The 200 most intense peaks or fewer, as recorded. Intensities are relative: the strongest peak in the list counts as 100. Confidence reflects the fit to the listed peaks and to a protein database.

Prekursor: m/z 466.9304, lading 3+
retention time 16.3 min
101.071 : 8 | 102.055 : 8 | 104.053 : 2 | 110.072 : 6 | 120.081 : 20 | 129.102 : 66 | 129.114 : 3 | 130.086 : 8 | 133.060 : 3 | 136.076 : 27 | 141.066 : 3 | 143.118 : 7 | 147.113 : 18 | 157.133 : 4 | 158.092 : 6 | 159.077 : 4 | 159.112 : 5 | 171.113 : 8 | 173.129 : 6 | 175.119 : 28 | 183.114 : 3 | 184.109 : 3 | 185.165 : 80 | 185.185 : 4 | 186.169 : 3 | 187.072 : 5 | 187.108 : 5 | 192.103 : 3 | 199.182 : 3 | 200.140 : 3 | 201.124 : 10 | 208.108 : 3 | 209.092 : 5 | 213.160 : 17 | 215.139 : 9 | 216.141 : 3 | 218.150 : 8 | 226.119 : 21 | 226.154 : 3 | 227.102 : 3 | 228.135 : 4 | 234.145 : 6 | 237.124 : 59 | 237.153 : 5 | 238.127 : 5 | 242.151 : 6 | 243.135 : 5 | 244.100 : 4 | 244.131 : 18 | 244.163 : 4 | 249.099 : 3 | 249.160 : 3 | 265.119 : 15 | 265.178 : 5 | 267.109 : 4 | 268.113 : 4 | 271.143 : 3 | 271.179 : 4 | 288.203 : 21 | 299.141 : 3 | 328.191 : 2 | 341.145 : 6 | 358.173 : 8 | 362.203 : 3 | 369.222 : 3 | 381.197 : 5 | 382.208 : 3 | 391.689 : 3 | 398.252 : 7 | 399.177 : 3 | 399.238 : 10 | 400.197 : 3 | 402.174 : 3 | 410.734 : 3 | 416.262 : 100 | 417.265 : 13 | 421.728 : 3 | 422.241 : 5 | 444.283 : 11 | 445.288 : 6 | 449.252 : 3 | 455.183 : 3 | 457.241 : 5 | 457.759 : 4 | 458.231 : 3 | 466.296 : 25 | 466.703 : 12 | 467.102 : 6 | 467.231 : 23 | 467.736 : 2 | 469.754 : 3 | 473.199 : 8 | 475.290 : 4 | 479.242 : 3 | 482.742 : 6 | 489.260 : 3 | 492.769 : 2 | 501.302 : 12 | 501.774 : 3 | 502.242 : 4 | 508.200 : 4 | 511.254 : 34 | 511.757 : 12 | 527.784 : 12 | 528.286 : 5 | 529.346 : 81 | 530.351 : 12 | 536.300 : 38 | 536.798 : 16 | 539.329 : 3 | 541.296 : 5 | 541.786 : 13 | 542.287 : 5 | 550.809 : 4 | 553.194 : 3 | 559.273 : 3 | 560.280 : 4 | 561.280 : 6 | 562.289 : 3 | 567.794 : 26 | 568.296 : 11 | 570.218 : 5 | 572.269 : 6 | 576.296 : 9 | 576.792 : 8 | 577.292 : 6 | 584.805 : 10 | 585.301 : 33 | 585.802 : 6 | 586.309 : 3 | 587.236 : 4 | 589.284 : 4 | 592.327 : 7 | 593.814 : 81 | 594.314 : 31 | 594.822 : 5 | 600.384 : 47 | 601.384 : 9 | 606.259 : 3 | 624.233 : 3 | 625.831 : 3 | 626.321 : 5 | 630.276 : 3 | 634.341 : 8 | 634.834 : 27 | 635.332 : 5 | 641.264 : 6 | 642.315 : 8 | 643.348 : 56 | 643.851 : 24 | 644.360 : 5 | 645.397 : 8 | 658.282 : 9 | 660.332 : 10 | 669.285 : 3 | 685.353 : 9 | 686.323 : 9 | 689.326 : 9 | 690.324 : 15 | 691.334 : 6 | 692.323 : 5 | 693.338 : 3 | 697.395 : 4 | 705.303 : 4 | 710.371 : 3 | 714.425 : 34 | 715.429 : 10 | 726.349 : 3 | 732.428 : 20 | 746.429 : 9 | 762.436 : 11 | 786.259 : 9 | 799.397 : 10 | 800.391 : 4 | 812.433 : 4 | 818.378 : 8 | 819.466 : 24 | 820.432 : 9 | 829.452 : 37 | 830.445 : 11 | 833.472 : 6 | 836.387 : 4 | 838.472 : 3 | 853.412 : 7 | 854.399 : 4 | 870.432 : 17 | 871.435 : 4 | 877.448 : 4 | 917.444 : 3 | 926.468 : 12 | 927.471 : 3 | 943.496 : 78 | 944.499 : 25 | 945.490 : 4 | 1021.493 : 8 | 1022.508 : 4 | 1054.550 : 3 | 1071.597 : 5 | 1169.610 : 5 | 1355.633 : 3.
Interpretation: IVDKNDNAIQLR [0.99]
Monoisotopic mass: 1397.7627 Da
Precursor error: +4.8 ppm
Intensity explained: 52%
Bonds covered: 11 of 11
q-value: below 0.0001
Protein match: Cellulase (Celly_0269, F0RH66)
Protein positions: 72-83
Protein's organism: Cellulophaga lytica
Neutral mass: 1397.769 Da
Identified fragments: 101.071 [immonium Q] | 129.114 [immonium R] | 158.092 [y(1)-NH3] | 175.119 [y(1)] | 185.165 [a(2)] | 186.169 [a(2) 13C] | 213.160 [b(2)] | 242.151 [internal-IQ] | 244.131 [internal-DK] | 265.178 [y(4)++] | 271.179 [y(2)-NH3] | 288.203 [y(2)] | 328.191 [b(3)] | 358.173 [internal-DKN] | 391.689 [b(7)-NH3++] | 398.252 [y(3)-H2O] | 399.238 [y(3)-NH3] | 400.197 [b(7)++] | 416.262 [y(3)] | 417.265 [y(3) 13C] | 457.241 [internal-VDKN] | 473.199 [internal-DKND] | 527.784 [y(9)-NH3++] | 528.286 [y(9)-NH3++ 13C] | 529.346 [y(4)] | 530.351 [y(4) 13C] | 536.300 [y(9)++] | 536.798 [y(9)++ 13C] | 584.805 [y(10)-H2O++] | 585.301 [y(10)-NH3++] | 585.802 [y(10)-NH3++ 13C] | 586.309 [y(10)-NH3++ 13C2] | 593.814 [y(10)++] | 594.314 [y(10)++ 13C] | 600.384 [y(5)] | 601.384 [y(5) 13C] | 634.341 [y(11)-H2O++] | 634.834 [y(11)-NH3++] | 635.332 [y(11)-NH3++ 13C] | 643.348 [y(11)++] | 643.851 [y(11)++ 13C] | 685.353 [b(6)] | 697.395 [y(6)-NH3] | 714.425 [y(6)] | 715.429 [y(6) 13C] | 799.397 [b(7)] | 812.433 [y(7)-NH3] | 829.452 [y(7)] | 853.412 [b(8)-NH3] | 870.432 [b(8)] | 871.435 [b(8) 13C] | 926.468 [y(8)-NH3] | 927.471 [y(8)-NH3 13C] | 943.496 [y(8)] | 944.499 [y(8) 13C] | 1071.597 [y(9)]

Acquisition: Species in the dataset: Cellulophaga lytica and Pseudosulfitobacter pseudonitzschiae. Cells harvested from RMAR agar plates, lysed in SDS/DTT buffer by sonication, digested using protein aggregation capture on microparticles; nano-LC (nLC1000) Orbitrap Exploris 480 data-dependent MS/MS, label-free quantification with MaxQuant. Conditions of this sample: material: cells from agar colonies; medium: RMAR agar (1.2% agar). Peptides were produced with trypsin as the protease. The measurements used Orbitrap Exploris 480 as the mass spectrometer and HCD for fragmentation.